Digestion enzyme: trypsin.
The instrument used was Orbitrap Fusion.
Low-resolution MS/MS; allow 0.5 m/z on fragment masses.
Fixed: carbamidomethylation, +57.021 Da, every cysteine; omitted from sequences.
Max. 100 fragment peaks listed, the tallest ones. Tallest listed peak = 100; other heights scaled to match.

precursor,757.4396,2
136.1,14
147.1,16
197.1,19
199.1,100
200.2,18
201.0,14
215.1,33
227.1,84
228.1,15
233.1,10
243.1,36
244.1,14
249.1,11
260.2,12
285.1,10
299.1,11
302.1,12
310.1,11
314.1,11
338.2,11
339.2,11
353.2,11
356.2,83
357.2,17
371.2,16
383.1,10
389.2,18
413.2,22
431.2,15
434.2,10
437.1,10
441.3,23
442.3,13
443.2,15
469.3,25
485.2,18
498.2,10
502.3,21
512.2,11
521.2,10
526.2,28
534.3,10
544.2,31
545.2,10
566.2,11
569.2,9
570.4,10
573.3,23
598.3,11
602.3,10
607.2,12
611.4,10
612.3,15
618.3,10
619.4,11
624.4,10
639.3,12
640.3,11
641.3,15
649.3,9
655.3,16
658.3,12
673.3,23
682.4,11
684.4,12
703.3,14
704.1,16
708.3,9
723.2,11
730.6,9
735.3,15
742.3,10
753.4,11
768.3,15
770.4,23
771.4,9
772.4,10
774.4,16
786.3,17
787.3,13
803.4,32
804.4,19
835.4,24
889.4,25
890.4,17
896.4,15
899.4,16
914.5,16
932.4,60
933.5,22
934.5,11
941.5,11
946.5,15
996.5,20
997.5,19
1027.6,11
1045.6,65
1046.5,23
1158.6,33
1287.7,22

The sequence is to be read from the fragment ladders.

Since the precursor at m/z 757.4396 has charge 2+, its neutral mass is 1512.865 Da.

Starting from water plus a proton (19.018), the y series reads from the C-terminus:
y1 147.1: +128.1 = K/Q
y2 260.2: +113.1 = L/I
y3 389.2: +129.0 = E
y4 502.3: +113.1 = L/I
y5 573.3: +71.0 = A
y7 803.4: +230.1 = a gap, perhaps D + D, or E + T, or M + V
y8 932.4: +129.0 = E
y9 1045.6: +113.2 = L/I
y10 1158.6: +113.0 = L/I
y11 1287.7: +129.1 = E
From: last y ion; to: whole peptide (MH+); difference: 226.2 = a gap, perhaps E + P, or L/I + L/I

b ions read from the N-terminal end; the starting point is a proton (1.007):
b2 227.1: +226.1 = a gap, perhaps E + P, or L/I + L/I
b3 356.2: +129.1 = E
b4 469.3: +113.1 = L/I
b? 941.5: +472.2 = a gap, left open

So far the sequence reads <226.1>ELLE<230.1>ALEL(K/Q), with masses in place of the unread parts. L stands for leucine or isoleucine, which have the same mass.

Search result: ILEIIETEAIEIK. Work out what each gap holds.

226.1: IL, 226.168 by calculation
230.1: TE, 230.090 by calculation
Whole peptide: calculated 1512.865 Da, measured 1512.865.

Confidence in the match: very high, 99%
Ion assignments:
147.1	y_1
260.2	y_2
389.2	y_3
502.3	y_4
573.3	y_5
803.4	y_7
932.4	y_8
1045.6	y_9
1158.6	y_10
1287.7	y_11
227.1	b_2
356.2	b_3
469.3	b_4
941.5	b_8
243.1	y_2-NH3
371.2	y_3-H2O
485.2	y_4-NH3
684.4	y_6-H2O
1027.6	y_9-H2O
338.2	b_3-H2O
199.1	a_2
441.3	a_4
357.2	b_3 isotope
804.4	y_7 isotope
933.5	y_8 isotope
1046.5	y_9 isotope